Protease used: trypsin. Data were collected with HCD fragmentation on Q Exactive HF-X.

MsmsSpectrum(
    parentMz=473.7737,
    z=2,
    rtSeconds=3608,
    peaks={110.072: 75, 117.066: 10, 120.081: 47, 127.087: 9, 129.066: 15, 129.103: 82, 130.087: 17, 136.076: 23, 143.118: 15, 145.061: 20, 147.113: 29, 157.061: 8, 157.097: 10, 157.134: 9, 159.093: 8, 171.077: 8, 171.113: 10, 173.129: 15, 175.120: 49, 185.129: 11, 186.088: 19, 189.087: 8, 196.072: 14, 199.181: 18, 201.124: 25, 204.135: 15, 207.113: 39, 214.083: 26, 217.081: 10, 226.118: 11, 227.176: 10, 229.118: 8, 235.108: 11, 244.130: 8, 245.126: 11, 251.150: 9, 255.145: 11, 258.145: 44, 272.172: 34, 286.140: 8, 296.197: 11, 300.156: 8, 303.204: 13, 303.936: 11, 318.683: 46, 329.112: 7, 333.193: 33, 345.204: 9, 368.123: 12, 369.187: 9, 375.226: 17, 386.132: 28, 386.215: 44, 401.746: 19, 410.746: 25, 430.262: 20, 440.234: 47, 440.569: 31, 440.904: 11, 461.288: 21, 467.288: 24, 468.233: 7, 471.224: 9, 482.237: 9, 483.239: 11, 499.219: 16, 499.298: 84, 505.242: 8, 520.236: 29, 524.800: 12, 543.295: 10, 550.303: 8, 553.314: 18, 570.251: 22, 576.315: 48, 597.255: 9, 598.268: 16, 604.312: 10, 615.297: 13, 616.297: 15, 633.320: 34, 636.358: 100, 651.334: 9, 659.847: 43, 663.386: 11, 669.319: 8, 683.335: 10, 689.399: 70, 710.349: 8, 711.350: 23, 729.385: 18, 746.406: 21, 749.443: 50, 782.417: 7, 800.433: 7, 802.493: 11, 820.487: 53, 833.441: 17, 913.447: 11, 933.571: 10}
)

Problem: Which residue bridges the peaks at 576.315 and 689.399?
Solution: Gap of 113.084 observed, consistent with residue mass 113.084 for leucine or isoleucine (L/I).

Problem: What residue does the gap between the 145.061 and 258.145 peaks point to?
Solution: The gap amounts to 113.084; the matching residue is leucine or isoleucine (L/I) at residue mass 113.084.

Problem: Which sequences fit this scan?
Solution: SGLLDKWK [near certain, 99%]

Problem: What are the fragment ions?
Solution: 129.10 y1-H2O, 689.40 y5, 576.32 y4, 258.15 b3, 333.19 y2, 147.11 y1, 461.29 y3, 145.06 b2, 401.75 y6++, 130.09 y1-NH3, 117.07 a2, 345.20 y5++, 159.09 Imm-W, 800.43 b7, 782.42 b7-H2O
Probable co-eluting peptide: LSILSEER [z=2] - 175.12 y1, 201.12 b2, 520.24 y4, 633.32 y5, 746.41 y6, 833.44 y7